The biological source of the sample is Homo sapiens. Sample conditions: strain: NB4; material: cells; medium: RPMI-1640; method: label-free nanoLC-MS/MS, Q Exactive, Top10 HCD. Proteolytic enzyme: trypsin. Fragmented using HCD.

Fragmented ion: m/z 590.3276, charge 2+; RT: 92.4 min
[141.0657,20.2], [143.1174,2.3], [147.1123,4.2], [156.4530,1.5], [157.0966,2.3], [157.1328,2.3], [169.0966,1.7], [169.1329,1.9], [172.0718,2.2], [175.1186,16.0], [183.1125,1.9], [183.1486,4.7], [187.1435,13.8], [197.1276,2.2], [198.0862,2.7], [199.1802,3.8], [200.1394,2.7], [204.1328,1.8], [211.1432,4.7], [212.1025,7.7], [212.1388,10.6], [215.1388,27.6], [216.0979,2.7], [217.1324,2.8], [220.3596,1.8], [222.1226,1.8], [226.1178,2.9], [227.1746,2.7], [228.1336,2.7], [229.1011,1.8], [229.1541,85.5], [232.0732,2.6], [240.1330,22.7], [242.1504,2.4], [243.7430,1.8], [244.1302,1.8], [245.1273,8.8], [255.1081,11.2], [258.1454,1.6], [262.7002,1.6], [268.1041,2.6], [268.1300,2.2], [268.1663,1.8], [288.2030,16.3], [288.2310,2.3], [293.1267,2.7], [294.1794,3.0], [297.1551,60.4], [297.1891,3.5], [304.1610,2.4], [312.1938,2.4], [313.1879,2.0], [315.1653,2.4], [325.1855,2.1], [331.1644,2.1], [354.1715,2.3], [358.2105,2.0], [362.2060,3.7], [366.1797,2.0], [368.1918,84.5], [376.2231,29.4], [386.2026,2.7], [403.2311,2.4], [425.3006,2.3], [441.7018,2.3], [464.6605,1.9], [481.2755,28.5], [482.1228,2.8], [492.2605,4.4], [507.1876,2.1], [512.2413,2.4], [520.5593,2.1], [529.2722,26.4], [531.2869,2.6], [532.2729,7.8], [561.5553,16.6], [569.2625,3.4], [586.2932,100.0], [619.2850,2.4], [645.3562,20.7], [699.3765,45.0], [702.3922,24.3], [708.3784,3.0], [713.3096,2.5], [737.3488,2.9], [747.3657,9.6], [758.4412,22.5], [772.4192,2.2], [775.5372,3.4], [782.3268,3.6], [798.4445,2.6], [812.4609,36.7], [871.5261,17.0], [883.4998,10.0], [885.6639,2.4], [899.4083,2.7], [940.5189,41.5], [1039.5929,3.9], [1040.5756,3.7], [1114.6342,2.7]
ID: (+43.01)-PVGALLGPGAER, 0.99
Formula: C51H86N16O16 | Precursor mass error: -0.1 ppm | Matched intensity: 54% | Neutral mass: 1178.641 Da | Order not fixed by the main ion series: P8-A10
Annotation: b1 141.0657, int(VG) 157.0966, y1 175.1186, int(LL-28) 199.1802, int(GPG) 212.1025, a2 212.1388, b2-18 222.1226, int(PGA) 226.1178, int(LL) 227.1746, int(VGA) 228.1336, b2 240.1330, int(GAL) 242.1504, int(LGP) 268.1663, b3 297.1551, y2 304.1610, int(LGPG) 325.1855, b4 368.1918, b5 481.2755, y5-17 512.2413, y5 529.2722, y6-17 569.2625, y6 586.2932, y7 699.3765, y8 812.4609, y9 883.4998, y10 940.5189, y11 1039.5929